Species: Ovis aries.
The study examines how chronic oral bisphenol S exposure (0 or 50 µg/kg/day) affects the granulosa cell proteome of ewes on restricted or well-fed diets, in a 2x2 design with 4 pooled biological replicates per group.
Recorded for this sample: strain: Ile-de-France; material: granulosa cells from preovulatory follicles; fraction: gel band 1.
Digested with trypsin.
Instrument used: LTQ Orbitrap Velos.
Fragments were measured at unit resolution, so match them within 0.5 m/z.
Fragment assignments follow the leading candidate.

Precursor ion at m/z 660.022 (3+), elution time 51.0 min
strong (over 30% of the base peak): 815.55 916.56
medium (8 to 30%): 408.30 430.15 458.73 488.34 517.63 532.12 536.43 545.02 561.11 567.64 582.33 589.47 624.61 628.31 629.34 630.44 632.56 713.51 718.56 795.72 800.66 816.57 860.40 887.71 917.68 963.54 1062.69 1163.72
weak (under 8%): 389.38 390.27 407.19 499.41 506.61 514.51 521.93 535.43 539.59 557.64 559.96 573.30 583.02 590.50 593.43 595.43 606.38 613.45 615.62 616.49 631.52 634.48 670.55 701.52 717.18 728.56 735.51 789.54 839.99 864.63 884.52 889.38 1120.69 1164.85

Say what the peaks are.
- y7, 815.55
- y8, 916.56
- y7++, 408.30
- b10, 1163.72
- y8++, 458.73
- b10++, 582.33
- y7 isotope, 816.57
- y5, 589.47
- b8, 963.54
- b9, 1062.69
- y6, 718.56
- y8 isotope, 917.68
- b7, 800.66
- y13+++, 517.63
- b9++, 532.12
- y4, 488.34
- b14++, 795.72
- y5 isotope, 590.50
- y6-NH3, 701.52
- y14++, 839.99
- b10 isotope, 1164.85
- y3, 389.38

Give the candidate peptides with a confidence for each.
LSVEKDQYVTPETVTIR
Match confidence: very high
Alternatives: none close

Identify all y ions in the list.
y3, y4, y5, y6, y7, y8, y13 and y14.

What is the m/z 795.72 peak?
m/z 795.72 is b14++: the first 14 residues (LSVEKDQYVTPETV), charge 2+.

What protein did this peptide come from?
Sushi domain-containing protein (JEQ12_003533, A0A835ZV94), residues 98 to 114.

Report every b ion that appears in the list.
b7, b8, b9, b10 and b14.